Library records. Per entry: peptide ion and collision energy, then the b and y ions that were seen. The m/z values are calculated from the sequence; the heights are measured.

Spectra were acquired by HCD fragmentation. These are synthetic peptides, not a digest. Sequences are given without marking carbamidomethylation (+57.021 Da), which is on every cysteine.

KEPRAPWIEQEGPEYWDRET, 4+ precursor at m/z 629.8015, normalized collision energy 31
120.066		9 <y1>
258.145		6 <b2>
353.661		10 <y5(2+)>
369.870		2 <b9(3+)>
405.209		21 <y3>
412.556		3 <b10(3+)>
433.238		8 <b7(2+)>
435.193		13 <y6(2+)>
455.570		4 <b11(3+)>
474.577		3 <b12(3+)>
489.780		27 <b8(2+)>
511.299		2 <b4>
520.236		66 <y4>
548.241		39 <y8(2+)>
554.301		37 <b9(2+)>
576.751		5 <y9(2+)>
582.336		3 <b5>
618.330		46 <b10(2+)>
682.852		24 <b11(2+)>
706.315		100 <y5>
711.362		81 <b12(2+)>
759.889		3 <b13(2+)>
824.410		42 <b14(2+)>
865.468		6 <b7>
869.379		61 <y6>
905.942		9 <b15(2+)>
978.552		10 <b8>
998.421		16 <y7>
1095.474		12 <y8>
1107.595		11 <b9>
1152.496		4 <y9>
1235.653		2 <b10>
1364.696		2 <b11>

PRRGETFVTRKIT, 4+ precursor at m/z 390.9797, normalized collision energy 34
120.066		22 <y1>
205.635		2 <b3(2+)>
234.146		3 <b4(2+)>
254.161		3 <b2>
298.667		12 <b5(2+)>
349.191		26 <b6(2+)>
400.891		11 <b10(3+)>
422.725		24 <b7(2+)>
443.590		100 <b11(3+)>
467.284		2 <b4>
481.284		7 <b12(3+)>
517.346		5 <y4>
522.783		2 <b9(2+)>
600.833		4 <b10(2+)>
618.393		9 <y5>
717.462		4 <y6>

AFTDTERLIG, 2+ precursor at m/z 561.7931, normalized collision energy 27
189.123		11 <y2>
219.113		48 <b2>
320.160		35 <b3>
411.193		10 <b7(2+)>
435.187		2 <b4>
452.740		4 <y8(2+)>
458.309		6 <y4>
467.735		11 <b8(2+)>
524.277		3 <b9(2+)>
526.275		3 <y9(2+)>
536.235		2 <b5>
587.351		11 <y5>
688.399		26 <y6>
803.426		36 <y7>
821.379		11 <b7>
904.473		100 <y8>
934.463		37 <b8>
1051.542		1 <y9>

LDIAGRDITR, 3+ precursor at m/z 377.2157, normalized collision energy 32
175.119		36 <y1>
229.118		20 <b2>
276.167		5 <y2>
330.693		2 <y5(2+)>
359.204		10 <y6(2+)>
389.251		22 <y3>
394.722		41 <y7(2+)>
451.264		100 <y8(2+)>
478.264		2 <b9(2+)>
504.278		14 <y4>
508.778		85 <y9(2+)>
626.362		2 <b6>
741.389		2 <b7>

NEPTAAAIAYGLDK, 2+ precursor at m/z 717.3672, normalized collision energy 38
147.113		28 <y1>
244.093		44 <b2>
262.140		63 <y2>
341.146		9 <b3>
375.224		25 <y3>
432.245		98 <y4>
513.230		2 <b5>
584.267		2 <b6>
595.309		94 <y5>
595.824		3 <y12(2+)>
655.305		1 <b7>
666.346		100 <y6>
779.430		41 <y7>
850.467		44 <y8>
921.504		38 <y9>
992.541		43 <y10>
1093.589		27 <y11>
1190.642		19 <y12>

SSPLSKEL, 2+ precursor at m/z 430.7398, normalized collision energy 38
132.102		36 <y1>
175.071		56 <b2>
261.145		8 <y2>
272.124		2 <b3>
343.708		90 <y6(2+)>
385.208		2 <b4>
389.239		55 <y3>
476.271		100 <y4>
589.356		64 <y5>
686.408		22 <y6>
729.378		1 <b7>

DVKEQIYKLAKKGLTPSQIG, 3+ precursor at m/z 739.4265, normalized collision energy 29
189.123		39 <y2>
215.103		7 <b2>
317.182		4 <y3>
343.198		5 <b3>
472.240		12 <b4>
501.267		19 <y5>
559.316		5 <b9(2+)>
594.835		5 <b10(2+)>
600.299		7 <b5>
602.314		7 <y6>
658.882		4 <b11(2+)>
670.917		2 <y13(2+)>
713.383		13 <b6>
715.398		2 <y7>
722.930		6 <b12(2+)>
751.440		7 <b13(2+)>
807.983		11 <b14(2+)>
808.990		6 <y15(2+)>
858.506		42 <b15(2+)>
873.020		5 <y16(2+)>
876.446		10 <b7>
900.515		10 <y9>
907.033		4 <b16(2+)>
937.541		11 <y17(2+)>
950.549		23 <b17(2+)>
1001.588		15 <y18(2+)>
1004.541		5 <b8>
1014.578		100 <b18(2+)>
1028.610		4 <y10>
1099.647		5 <y11>
1188.662		6 <b10>